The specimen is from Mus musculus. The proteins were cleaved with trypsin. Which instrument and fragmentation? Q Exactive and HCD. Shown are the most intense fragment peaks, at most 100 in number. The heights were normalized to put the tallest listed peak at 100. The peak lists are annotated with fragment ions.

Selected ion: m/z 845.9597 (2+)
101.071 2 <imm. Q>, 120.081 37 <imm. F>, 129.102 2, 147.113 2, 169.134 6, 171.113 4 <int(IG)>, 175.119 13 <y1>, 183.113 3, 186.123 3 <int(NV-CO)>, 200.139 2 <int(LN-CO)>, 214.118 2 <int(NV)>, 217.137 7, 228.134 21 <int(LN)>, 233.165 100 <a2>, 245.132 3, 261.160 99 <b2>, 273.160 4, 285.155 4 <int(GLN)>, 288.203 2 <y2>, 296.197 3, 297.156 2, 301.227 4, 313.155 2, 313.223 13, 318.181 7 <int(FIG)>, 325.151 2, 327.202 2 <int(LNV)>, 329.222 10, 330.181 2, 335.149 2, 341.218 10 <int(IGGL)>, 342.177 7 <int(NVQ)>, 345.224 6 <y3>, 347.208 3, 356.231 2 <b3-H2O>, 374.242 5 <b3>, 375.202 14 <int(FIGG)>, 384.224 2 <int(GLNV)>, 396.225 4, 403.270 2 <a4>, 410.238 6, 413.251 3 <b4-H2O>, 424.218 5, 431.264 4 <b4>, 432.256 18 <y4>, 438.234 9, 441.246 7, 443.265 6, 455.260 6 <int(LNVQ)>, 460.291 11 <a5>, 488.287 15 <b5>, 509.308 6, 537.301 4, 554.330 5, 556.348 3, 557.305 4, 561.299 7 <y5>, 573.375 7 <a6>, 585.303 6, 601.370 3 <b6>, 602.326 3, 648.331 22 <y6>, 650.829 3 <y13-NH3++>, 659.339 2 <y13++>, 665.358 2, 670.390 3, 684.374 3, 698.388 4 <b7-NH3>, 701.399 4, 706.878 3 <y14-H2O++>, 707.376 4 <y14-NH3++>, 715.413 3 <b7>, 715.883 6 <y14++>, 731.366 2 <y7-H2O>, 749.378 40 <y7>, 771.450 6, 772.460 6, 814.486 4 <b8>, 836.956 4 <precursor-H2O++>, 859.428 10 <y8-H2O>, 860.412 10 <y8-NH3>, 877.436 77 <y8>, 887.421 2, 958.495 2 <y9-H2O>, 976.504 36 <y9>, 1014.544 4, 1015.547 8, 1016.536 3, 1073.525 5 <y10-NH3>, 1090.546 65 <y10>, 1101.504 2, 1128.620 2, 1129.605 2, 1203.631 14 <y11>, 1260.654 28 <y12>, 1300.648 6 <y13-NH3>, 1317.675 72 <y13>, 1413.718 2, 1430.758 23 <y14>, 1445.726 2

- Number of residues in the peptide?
  The peptide has 16 residues.

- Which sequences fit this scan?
  * LFIGGLNVQTSESGLR, high

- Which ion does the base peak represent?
  Assignment for m/z 233.165: a2, i.e. the first 2 residues (LF), charge 1+, minus CO.

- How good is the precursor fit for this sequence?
  Using the theoretical m/z of 845.9598, one obtains an error of -0.1 ppm.

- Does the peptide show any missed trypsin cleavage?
  The peptide contains none.

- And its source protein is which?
  Heterogeneous nuclear ribonucleoprotein A0 (Hnrnpa0, Q9CX86), residues 9 to 24.